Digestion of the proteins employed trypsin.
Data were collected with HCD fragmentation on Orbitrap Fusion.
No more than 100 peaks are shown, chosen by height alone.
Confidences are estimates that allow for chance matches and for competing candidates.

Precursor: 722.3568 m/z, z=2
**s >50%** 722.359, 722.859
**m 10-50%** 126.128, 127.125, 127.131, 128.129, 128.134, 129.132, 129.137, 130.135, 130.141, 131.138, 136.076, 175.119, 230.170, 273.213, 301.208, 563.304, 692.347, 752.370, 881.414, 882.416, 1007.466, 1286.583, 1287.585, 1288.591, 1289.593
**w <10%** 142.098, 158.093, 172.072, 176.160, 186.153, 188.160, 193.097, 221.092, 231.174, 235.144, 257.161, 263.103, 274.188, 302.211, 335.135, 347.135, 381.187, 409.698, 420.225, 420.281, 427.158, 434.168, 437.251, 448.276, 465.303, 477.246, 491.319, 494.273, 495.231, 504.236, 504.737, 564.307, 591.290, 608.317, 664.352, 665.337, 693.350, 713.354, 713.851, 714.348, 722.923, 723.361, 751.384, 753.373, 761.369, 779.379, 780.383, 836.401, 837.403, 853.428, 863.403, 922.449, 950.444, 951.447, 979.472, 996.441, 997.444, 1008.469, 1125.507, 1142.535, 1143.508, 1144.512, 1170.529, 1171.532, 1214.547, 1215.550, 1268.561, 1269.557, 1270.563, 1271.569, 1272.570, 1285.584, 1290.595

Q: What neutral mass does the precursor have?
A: Applying (m/z − 1.00728) × 2 yields 1442.699 Da.

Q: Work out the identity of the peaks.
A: 175.119 = y1 +R; 274.188 = y2 +V; 437.251 = y3 +Y; 494.273 = y4 +G; 608.317 = y5 +N; 665.337 = y6 +G; 752.370 = y7 +S; 881.414 = y8 +E; 996.441 = y9 +D; 1143.508 = y10 +F; 301.208 = b1 +[TMT6plex]-A; 448.276 = b2 +F; 563.304 = b3 +D; 692.347 = b4 +E; 779.379 = b5 +S; 836.401 = b6 +G; 950.444 = b7 +N; 1007.466 = b8 +G; 1170.529 = b9 +Y; 158.093 = y1-NH3; 257.161 = y2-NH3; 420.225 = y3-NH3; 477.246 = y4-NH3; 591.290 = y5-NH3; 863.403 = y8-H2O; 1125.507 = y10-H2O; 761.369 = b5-H2O; 273.213 = a1; 420.281 = a2; 664.352 = a4; 751.384 = a5; 922.449 = a7; 979.472 = a8; 1142.535 = a9; 713.354 = p-H2O²⁺; 713.851 = p-NH3²⁺; 722.359 = p²⁺; 172.072 = internal GN; 193.097 = internal GY-CO; 221.092 = internal GY; 263.103 = internal FD; 335.135 = internal NGY; 136.076 = imm Y; 230.170 = cleaved tag; 126.128 = reporter; 127.125 = reporter; 127.131 = reporter; 128.129 = reporter; 128.134 = reporter; 129.132 = reporter; 129.137 = reporter; 130.135 = reporter; 130.141 = reporter; 131.138 = reporter; 231.174 = cleaved tag M+1; 302.211 = b1 M+1; 564.307 = b3 M+1; 693.350 = b4 M+1; 714.348 = p-NH3²⁺ M+1; 722.859 = p²⁺ M+1; 723.361 = p²⁺ M+2; 753.373 = y7 M+1; 780.383 = b5 M+1; 837.403 = b6 M+1; 882.416 = y8 M+1; 951.447 = b7 M+1; 997.444 = y9 M+1; 1008.469 = b8 M+1; 1144.512 = y10 M+1; 1171.532 = b9 M+1

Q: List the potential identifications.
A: [TMT6plex]-AFDESGNGYVR
Match probability: 0.99

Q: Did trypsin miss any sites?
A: There are none.

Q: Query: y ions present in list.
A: y1, y2, y3, y4, y5, y6, y7, y8, y9 and y10.